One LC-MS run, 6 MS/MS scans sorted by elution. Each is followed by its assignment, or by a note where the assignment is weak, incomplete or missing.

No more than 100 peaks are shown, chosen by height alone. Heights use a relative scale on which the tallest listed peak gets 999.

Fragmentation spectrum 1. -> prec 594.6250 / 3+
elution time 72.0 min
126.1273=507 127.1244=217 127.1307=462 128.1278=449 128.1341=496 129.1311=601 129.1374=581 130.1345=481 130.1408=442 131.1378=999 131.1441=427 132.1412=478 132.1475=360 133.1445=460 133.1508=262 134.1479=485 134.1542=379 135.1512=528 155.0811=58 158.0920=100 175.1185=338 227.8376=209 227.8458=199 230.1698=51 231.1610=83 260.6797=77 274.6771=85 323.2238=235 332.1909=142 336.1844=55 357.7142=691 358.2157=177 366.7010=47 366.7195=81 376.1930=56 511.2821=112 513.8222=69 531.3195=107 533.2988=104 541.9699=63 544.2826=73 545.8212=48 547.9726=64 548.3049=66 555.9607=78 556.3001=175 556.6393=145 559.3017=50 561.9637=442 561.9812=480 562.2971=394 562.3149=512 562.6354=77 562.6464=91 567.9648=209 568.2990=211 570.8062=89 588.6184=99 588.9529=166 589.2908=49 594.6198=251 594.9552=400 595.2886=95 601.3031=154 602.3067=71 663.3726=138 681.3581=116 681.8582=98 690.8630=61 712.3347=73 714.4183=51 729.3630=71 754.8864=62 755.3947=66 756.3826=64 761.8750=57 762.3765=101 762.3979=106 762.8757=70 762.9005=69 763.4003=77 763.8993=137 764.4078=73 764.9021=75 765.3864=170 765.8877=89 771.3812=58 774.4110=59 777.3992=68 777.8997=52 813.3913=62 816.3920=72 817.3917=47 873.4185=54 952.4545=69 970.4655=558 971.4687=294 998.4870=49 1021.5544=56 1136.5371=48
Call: (tmtpro)-RSPS(ph)PGSQGPAGSGR
Posterior probability: 99%
Alternatives: n/a
Matched peaks: 126.1273 -> reporter, 127.1244 -> reporter, 127.1307 -> reporter, 128.1278 -> reporter, 128.1341 -> reporter, 129.1311 -> reporter, 129.1374 -> reporter, 130.1345 -> reporter, 130.1408 -> reporter, 131.1378 -> reporter, 131.1441 -> reporter, 132.1412 -> reporter, 132.1475 -> reporter, 133.1445 -> reporter, 133.1508 -> reporter, 134.1479 -> reporter, 134.1542 -> reporter, 135.1512 -> reporter, 155.0811 -> int(PG), 158.0920 -> y1-NH3, 175.1185 -> y1, 231.1610 -> b1++, 274.6771 -> b2++, 357.7142 -> b4-H3PO4++, 358.2157 -> b4-H3PO4++ M+1, 376.1930 -> y4, 531.3195 -> b2-NH3, 544.2826 -> y6, 561.9637 -> prec-H3PO4+++, 562.2971 -> prec-H3PO4+++ M+1, 562.6354 -> prec-H3PO4+++ M+2, 570.8062 -> b9-H3PO4++, 588.6184 -> prec-H2O+++, 588.9529 -> prec-NH3+++, 589.2908 -> prec-NH3+++ M+1, 594.6198 -> prec+++, 594.9552 -> prec+++ M+1, 595.2886 -> prec+++ M+2, 601.3031 -> y7, 602.3067 -> y7 M+1, 712.3347 -> y8-NH3, 714.4183 -> b4-H3PO4, 729.3630 -> y8, 755.3947 -> b14-H3PO4++, 816.3920 -> y9, 817.3917 -> y9 M+1, 873.4185 -> y10, 952.4545 -> y11-H2O, 970.4655 -> y11, 971.4687 -> y11 M+1, 1136.5371 -> y13-H3PO4

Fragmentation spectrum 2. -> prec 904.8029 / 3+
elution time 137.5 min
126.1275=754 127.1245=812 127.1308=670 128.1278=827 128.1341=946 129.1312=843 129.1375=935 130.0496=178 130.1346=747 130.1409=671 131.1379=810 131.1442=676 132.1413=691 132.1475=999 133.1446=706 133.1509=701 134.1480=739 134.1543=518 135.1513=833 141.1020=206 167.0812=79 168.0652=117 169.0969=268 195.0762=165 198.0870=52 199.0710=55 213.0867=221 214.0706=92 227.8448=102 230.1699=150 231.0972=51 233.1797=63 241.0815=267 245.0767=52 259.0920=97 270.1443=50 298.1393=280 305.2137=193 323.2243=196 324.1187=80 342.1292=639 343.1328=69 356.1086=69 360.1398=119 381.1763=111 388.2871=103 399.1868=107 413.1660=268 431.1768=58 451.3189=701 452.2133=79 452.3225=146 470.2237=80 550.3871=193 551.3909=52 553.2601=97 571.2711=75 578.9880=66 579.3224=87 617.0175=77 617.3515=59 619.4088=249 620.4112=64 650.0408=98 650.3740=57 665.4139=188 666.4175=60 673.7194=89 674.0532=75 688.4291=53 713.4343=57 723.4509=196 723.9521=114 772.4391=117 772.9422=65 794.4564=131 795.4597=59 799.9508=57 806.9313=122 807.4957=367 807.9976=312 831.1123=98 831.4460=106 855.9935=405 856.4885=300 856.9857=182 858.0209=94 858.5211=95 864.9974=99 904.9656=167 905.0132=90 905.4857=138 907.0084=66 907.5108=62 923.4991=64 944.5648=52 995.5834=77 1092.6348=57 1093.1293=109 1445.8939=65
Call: (ac)-SETAPAETATPAPVEK(tmtpro)S(ph)PAK(tmtpro)
Posterior probability: 99%
Alternatives: n/a
Matched peaks: 126.1275 -> reporter, 127.1245 -> reporter, 127.1308 -> reporter, 128.1278 -> reporter, 128.1341 -> reporter, 129.1312 -> reporter, 129.1375 -> reporter, 130.1346 -> reporter, 130.1409 -> reporter, 131.1379 -> reporter, 131.1442 -> reporter, 132.1413 -> reporter, 132.1475 -> reporter, 133.1446 -> reporter, 133.1509 -> reporter, 134.1480 -> reporter, 134.1543 -> reporter, 135.1513 -> reporter, 231.0972 -> a2, 241.0815 -> b2-H2O, 259.0920 -> b2, 270.1443 -> int(TAP), 298.1393 -> int(PAE), 305.2137 -> tag ion, 342.1292 -> b3-H2O, 343.1328 -> b3-H2O M+1, 360.1398 -> b3, 399.1868 -> int(ETAP), 413.1660 -> b4-H2O, 431.1768 -> b4, 451.3189 -> y1, 452.3225 -> y1 M+1, 470.2237 -> int(PAETA), 571.2711 -> int(PAETAT), 619.4088 -> y3, 620.4112 -> y3 M+1, 688.4291 -> y4-H3PO4, 723.4509 -> y8-H3PO4++, 723.9521 -> y8-H3PO4++ M+1, 772.4391 -> y8++, 772.9422 -> y8++ M+1, 807.4957 -> y10-H3PO4++, 807.9976 -> y10-H3PO4++ M+1, 858.0209 -> y11-H3PO4++, 858.5211 -> y11-H3PO4++ M+1, 907.0084 -> y11++, 907.5108 -> y11++ M+1, 1092.6348 -> y16-H3PO4++, 1093.1293 -> y16-H3PO4++ M+1, 1445.8939 -> y8-H3PO4

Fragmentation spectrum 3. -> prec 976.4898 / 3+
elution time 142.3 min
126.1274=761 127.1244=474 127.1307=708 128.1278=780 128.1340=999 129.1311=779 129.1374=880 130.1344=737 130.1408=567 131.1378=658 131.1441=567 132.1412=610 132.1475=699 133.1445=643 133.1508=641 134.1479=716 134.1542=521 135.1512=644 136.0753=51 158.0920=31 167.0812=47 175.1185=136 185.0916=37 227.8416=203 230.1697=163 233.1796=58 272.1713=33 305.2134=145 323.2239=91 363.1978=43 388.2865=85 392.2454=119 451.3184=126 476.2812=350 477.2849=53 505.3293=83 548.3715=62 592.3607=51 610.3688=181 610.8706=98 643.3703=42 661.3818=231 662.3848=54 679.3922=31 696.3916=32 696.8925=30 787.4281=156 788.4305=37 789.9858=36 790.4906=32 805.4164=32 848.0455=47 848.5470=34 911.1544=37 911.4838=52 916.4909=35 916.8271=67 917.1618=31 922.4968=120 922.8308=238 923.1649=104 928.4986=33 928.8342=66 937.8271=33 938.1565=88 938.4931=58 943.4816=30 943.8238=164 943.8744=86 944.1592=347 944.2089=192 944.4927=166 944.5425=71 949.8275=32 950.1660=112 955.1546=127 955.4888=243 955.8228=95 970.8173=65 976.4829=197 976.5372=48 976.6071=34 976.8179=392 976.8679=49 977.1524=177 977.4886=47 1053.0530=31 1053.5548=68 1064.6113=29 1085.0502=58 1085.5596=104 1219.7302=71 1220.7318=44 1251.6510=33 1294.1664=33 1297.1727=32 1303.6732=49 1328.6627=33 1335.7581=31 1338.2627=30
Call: (tmtpro)-SISS(ph)PSVSSETM(ox)DK(tmtpro)PVDLSTR
Posterior probability: 90%
Alternatives: (tmtpro)-SISSPS(ph)VSSETM(ox)DK(tmtpro)PVDLSTR 5%
Matched peaks (best match): 126.1274 -> reporter, 127.1244 -> reporter, 127.1307 -> reporter, 128.1278 -> reporter, 128.1340 -> reporter, 129.1311 -> reporter, 129.1374 -> reporter, 130.1344 -> reporter, 130.1408 -> reporter, 131.1378 -> reporter, 131.1441 -> reporter, 132.1412 -> reporter, 132.1475 -> reporter, 133.1445 -> reporter, 133.1508 -> reporter, 134.1479 -> reporter, 134.1542 -> reporter, 135.1512 -> reporter, 158.0920 -> y1-NH3, 175.1185 -> y1, 305.2134 -> tag ion, 363.1978 -> y3, 392.2454 -> b1, 476.2812 -> y4, 477.2849 -> y4 M+1, 505.3293 -> b2, 592.3607 -> b3, 610.3688 -> y8++, 610.8706 -> y8++ M+1, 661.3818 -> b4-H3PO4, 662.3848 -> b4-H3PO4 M+1, 787.4281 -> y7, 788.4305 -> y7 M+1, 943.4816 -> y14++, 943.8238 -> prec-H3PO4+++, 944.1592 -> prec-H3PO4+++ M+1, 944.4927 -> prec-H3PO4+++ M+2, 955.1546 -> prec-CH4SO+++, 955.4888 -> prec-CH4SO+++ M+1, 955.8228 -> prec-CH4SO+++ M+2, 970.8173 -> prec-NH3+++, 976.4829 -> prec+++, 976.8179 -> prec+++ M+1, 977.1524 -> prec+++ M+2, 977.4886 -> prec+++ M+3, 1053.0530 -> y17-CH4SO++, 1053.5548 -> y17-CH4SO++ M+1, 1085.0502 -> y17++, 1085.5596 -> y17++ M+1, 1219.7302 -> y8, 1220.7318 -> y8 M+1

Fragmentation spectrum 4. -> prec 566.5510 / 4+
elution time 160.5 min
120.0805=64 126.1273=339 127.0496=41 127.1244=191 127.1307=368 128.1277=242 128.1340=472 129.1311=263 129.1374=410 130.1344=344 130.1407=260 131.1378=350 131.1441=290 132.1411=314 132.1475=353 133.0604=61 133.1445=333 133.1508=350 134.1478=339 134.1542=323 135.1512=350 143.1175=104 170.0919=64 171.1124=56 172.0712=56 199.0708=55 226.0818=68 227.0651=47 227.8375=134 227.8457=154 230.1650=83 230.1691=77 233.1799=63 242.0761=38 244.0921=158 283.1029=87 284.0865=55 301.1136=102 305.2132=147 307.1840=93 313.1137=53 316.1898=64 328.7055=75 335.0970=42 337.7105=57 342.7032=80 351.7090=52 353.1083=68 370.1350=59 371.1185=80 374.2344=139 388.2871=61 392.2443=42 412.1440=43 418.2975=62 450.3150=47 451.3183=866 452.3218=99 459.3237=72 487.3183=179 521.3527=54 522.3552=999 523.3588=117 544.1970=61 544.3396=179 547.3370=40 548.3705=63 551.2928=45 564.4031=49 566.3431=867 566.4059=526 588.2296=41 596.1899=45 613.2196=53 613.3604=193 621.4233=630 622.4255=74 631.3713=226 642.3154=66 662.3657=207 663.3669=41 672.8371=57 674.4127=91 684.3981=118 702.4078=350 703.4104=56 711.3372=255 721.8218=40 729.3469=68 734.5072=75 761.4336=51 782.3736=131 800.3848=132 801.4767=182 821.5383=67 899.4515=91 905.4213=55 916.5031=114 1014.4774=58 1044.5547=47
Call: (tmtpro)-S(ph)IGSAVDQGNESIVAK(tmtpro)
Posterior probability: 99%
Alternatives: n/a
Matched peaks: 126.1273 -> reporter, 127.1244 -> reporter, 127.1307 -> reporter, 128.1277 -> reporter, 128.1340 -> reporter, 129.1311 -> reporter, 129.1374 -> reporter, 130.1344 -> reporter, 130.1407 -> reporter, 131.1378 -> reporter, 131.1441 -> reporter, 132.1411 -> reporter, 132.1475 -> reporter, 133.1445 -> reporter, 133.1508 -> reporter, 134.1478 -> reporter, 134.1542 -> reporter, 135.1512 -> reporter, 143.1175 -> int(IG-CO), 171.1124 -> int(IG), 172.0712 -> int(GN), 244.0921 -> int(DQ), 301.1136 -> int(DQG), 305.2132 -> tag ion, 451.3183 -> y1, 452.3218 -> y1 M+1, 487.3183 -> b2-H3PO4, 522.3552 -> y2, 523.3588 -> y2 M+1, 544.3396 -> b3-H3PO4, 621.4233 -> y3, 622.4255 -> y3 M+1, 631.3713 -> b4-H3PO4, 642.3154 -> b3, 702.4078 -> b5-H3PO4, 703.4104 -> b5-H3PO4 M+1, 711.3372 -> b4-H2O, 729.3469 -> b4, 734.5072 -> y4, 782.3736 -> b5-H2O, 800.3848 -> b5, 801.4767 -> b6-H3PO4, 821.5383 -> y5, 899.4515 -> b6, 916.5031 -> b7-H3PO4, 1014.4774 -> b7, 1044.5547 -> b8-H3PO4

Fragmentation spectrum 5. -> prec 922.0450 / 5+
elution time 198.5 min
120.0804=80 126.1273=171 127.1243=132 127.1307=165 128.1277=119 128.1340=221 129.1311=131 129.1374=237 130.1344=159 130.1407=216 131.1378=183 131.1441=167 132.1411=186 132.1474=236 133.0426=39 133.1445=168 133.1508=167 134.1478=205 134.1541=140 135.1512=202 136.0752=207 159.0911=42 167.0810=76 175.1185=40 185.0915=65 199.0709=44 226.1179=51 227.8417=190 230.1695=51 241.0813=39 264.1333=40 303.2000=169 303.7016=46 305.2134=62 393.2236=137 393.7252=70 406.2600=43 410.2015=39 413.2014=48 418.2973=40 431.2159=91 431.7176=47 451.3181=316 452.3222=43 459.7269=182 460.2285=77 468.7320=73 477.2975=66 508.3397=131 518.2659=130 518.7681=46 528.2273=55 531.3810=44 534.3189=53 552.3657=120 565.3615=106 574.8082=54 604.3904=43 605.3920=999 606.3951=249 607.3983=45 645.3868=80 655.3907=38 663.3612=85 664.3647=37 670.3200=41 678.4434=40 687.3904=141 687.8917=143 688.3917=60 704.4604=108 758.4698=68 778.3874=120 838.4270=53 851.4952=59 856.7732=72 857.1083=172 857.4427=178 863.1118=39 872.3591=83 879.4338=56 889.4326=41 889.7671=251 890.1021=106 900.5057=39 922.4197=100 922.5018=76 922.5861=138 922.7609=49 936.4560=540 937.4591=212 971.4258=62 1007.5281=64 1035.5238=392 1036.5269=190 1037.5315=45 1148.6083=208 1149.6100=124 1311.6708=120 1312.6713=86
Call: (tmtpro)-TAGEDTGVIYPSVEDSQEVC(cam)TTSFSTS(ph)PPSQLM(ox)VPGK(tmtpro)
Posterior probability: 65%
Alternatives: (tmtpro)-TAGEDTGVIYPSVEDS(ph)QEVC(cam)TTSFSTSPPSQLM(ox)VPGK(tmtpro) 5%; (tmtpro)-TAGEDTGVIYPS(ph)VEDSQEVC(cam)TTSFSTSPPSQLM(ox)VPGK(tmtpro) 5%; (tmtpro)-TAGEDTGVIYPSVEDSQEVC(cam)TTSFS(ph)TSPPSQLM(ox)VPGK(tmtpro) 5%
Matched peaks (best match): 120.0804 -> imm F, 126.1273 -> reporter, 127.1243 -> reporter, 127.1307 -> reporter, 128.1277 -> reporter, 128.1340 -> reporter, 129.1311 -> reporter, 129.1374 -> reporter, 130.1344 -> reporter, 130.1407 -> reporter, 131.1378 -> reporter, 131.1441 -> reporter, 132.1411 -> reporter, 132.1474 -> reporter, 133.0426 -> imm C(cam), 133.1445 -> reporter, 133.1508 -> reporter, 134.1478 -> reporter, 134.1541 -> reporter, 135.1512 -> reporter, 136.0752 -> imm Y, 167.0810 -> int(PS-H2O), 185.0915 -> int(PS), 303.2000 -> y3++, 303.7016 -> y3++ M+1, 305.2134 -> tag ion, 406.2600 -> b1, 410.2015 -> int(PPSQ), 413.2014 -> int(PSVE), 451.3181 -> y1, 452.3222 -> y1 M+1, 477.2975 -> b2, 508.3397 -> y2, 528.2273 -> int(PSVED), 534.3189 -> b3, 605.3920 -> y3, 606.3951 -> y3 M+1, 607.3983 -> y3 M+2, 655.3907 -> y10-CH4SO++, 663.3612 -> b4, 664.3647 -> b4 M+1, 670.3200 -> int(PPSQLM(ox)), 687.3904 -> y10++, 687.8917 -> y10++ M+1, 688.3917 -> y10++ M+2, 704.4604 -> y4, 778.3874 -> b5, 851.4952 -> y5, 879.4338 -> b6, 936.4560 -> b7, 937.4591 -> b7 M+1, 1007.5281 -> a8, 1035.5238 -> b8, 1036.5269 -> b8 M+1, 1037.5315 -> b8 M+2, 1148.6083 -> b9, 1149.6100 -> b9 M+1, 1311.6708 -> b10, 1312.6713 -> b10 M+1

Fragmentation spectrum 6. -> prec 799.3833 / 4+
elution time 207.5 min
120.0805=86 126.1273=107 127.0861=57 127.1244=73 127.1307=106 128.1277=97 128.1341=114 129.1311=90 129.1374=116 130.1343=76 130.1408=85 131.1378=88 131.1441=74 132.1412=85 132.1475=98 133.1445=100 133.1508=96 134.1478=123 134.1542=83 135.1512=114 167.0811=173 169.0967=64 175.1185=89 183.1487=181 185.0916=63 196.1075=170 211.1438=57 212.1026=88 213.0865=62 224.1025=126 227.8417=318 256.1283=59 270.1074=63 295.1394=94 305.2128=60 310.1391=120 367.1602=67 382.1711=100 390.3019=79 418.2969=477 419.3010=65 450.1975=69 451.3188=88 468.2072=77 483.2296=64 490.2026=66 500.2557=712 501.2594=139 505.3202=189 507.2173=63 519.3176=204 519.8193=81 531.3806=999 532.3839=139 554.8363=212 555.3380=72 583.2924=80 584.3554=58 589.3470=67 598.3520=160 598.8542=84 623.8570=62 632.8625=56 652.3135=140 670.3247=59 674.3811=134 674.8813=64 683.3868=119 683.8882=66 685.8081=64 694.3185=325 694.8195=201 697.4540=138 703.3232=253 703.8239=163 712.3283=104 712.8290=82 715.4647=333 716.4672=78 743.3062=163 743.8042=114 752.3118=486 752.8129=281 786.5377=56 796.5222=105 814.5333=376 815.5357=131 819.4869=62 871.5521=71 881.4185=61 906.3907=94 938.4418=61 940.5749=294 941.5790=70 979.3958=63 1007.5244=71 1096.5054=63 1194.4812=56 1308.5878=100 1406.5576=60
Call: (tmtpro)-LIPSVGS(ph)PASSTPLPPDGTGPNST(ph)PNNR
Posterior probability: 95%
Alternatives: n/a
Matched peaks: 126.1273 -> reporter, 127.1244 -> reporter, 127.1307 -> reporter, 128.1277 -> reporter, 128.1341 -> reporter, 129.1311 -> reporter, 129.1374 -> reporter, 130.1343 -> reporter, 130.1408 -> reporter, 131.1378 -> reporter, 131.1441 -> reporter, 132.1412 -> reporter, 132.1475 -> reporter, 133.1445 -> reporter, 133.1508 -> reporter, 134.1478 -> reporter, 134.1542 -> reporter, 135.1512 -> reporter, 167.0811 -> int(PS-H2O), 169.0967 -> int(PA), 175.1185 -> y1, 183.1487 -> int(IP-CO), 185.0916 -> int(PS), 211.1438 -> int(IP), 212.1026 -> int(PN), 213.0865 -> int(PD), 256.1283 -> int(PAS), 270.1074 -> int(PDG), 305.2128 -> tag ion, 310.1391 -> int(PPD), 367.1602 -> int(PPDG), 390.3019 -> a1, 418.2969 -> b1, 419.3010 -> b1 M+1, 468.2072 -> int(PPDGT), 483.2296 -> y4-NH3, 490.2026 -> y8++, 500.2557 -> y4, 501.2594 -> y4 M+1, 531.3806 -> b2, 532.3839 -> b2 M+1, 583.2924 -> y5-H3PO4, 670.3247 -> y6-H3PO4, 697.4540 -> b4-H2O, 703.3232 -> y14-H3PO4++, 703.8239 -> y14-H3PO4++ M+1, 715.4647 -> b4, 716.4672 -> b4 M+1, 743.3062 -> y14-H2O++, 743.8042 -> y14-H2O++ M+1, 752.3118 -> y14++, 752.8129 -> y14++ M+1, 786.5377 -> a5, 796.5222 -> b5-H2O, 814.5333 -> b5, 815.5357 -> b5 M+1, 871.5521 -> b6, 881.4185 -> y8-H3PO4, 938.4418 -> y9-H3PO4, 940.5749 -> b7-H3PO4, 941.5790 -> b7-H3PO4 M+1, 979.3958 -> y8, 1096.5054 -> y11-H3PO4, 1194.4812 -> y11, 1308.5878 -> y13-H3PO4, 1406.5576 -> y13

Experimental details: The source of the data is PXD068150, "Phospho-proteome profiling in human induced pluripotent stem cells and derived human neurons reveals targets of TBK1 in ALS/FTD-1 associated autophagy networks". Species: Homo sapiens. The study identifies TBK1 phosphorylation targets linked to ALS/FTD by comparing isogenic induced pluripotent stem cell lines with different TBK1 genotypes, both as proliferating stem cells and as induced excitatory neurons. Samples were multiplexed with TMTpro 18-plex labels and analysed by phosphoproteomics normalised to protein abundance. Experimental condition: method: TMTpro 18-plex, Orbitrap HCD MS2. The digestion used trypsin. Peptides were fragmented with HCD.